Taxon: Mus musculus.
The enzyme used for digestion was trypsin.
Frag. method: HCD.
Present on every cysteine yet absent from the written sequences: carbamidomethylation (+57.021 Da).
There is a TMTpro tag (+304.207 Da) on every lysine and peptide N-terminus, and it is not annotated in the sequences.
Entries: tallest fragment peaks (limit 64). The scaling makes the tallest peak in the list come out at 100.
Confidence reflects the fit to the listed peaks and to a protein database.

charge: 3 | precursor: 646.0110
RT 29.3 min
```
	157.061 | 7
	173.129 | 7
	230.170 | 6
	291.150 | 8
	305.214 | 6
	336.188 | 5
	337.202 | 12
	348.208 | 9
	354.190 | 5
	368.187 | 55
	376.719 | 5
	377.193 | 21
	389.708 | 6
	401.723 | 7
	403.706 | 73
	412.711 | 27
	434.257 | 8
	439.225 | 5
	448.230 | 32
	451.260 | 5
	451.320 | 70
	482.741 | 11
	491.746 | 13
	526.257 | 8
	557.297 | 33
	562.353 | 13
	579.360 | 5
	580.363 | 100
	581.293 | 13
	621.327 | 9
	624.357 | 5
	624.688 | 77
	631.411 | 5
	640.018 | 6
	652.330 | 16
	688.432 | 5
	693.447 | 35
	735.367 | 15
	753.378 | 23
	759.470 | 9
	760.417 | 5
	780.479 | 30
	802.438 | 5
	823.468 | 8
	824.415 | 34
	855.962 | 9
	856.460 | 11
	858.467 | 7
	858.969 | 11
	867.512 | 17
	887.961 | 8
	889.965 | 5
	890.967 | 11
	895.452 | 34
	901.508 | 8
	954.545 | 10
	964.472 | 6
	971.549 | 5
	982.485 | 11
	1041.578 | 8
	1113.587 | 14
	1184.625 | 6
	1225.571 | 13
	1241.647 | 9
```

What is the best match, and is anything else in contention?
EM(ox)ATAASSSSLEK
Certainty: near certain

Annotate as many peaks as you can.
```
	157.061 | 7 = unknown
	173.129 | 7 = unknown
	230.170 | 6 = unknown
	291.150 | 8 = unknown
	305.214 | 6 = whole tag
	336.188 | 5 = unknown
	337.202 | 12 = unknown
	348.208 | 9 = unknown
	354.190 | 5 = unknown
	368.187 | 55 = unknown
	376.719 | 5 = unknown
	377.193 | 21 = unknown
	389.708 | 6 = unknown
	401.723 | 7 = unknown
	403.706 | 73 = unknown
	412.711 | 27 = unknown
	434.257 | 8 = b1
	439.225 | 5 = unknown
	448.230 | 32 = unknown
	451.260 | 5 = unknown
	451.320 | 70 = y1
	482.741 | 11 = unknown
	491.746 | 13 = unknown
	526.257 | 8 = unknown
	557.297 | 33 = unknown
	562.353 | 13 = y2-H2O
	579.360 | 5 = unknown
	580.363 | 100 = y2
	581.293 | 13 = b2
	621.327 | 9 = unknown
	624.357 | 5 = unknown
	624.688 | 77 = unknown
	631.411 | 5 = unknown
	640.018 | 6 = unknown
	652.330 | 16 = b3
	688.432 | 5 = unknown
	693.447 | 35 = y3
	735.367 | 15 = b4-H2O
	753.378 | 23 = b4
	759.470 | 9 = unknown
	760.417 | 5 = b5-CH4SO
	780.479 | 30 = y4
	802.438 | 5 = unknown
	823.468 | 8 = unknown
	824.415 | 34 = b5
	855.962 | 9 = unknown
	856.460 | 11 = unknown
	858.467 | 7 = unknown
	858.969 | 11 = unknown
	867.512 | 17 = y5
	887.961 | 8 = unknown
	889.965 | 5 = unknown
	890.967 | 11 = unknown
	895.452 | 34 = b6
	901.508 | 8 = unknown
	954.545 | 10 = y6
	964.472 | 6 = b7-H2O
	971.549 | 5 = unknown
	982.485 | 11 = b7
	1041.578 | 8 = y7
	1113.587 | 14 = unknown
	1184.625 | 6 = unknown
	1225.571 | 13 = b10-H2O
	1241.647 | 9 = unknown
```

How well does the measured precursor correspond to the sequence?
The computed m/z is 646.0111; the error is therefore -0.2 ppm.

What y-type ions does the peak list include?
y1, y2, y3, y4, y5, y6 and y7.

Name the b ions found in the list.
b1, b2, b3, b4, b5, b6 and b7.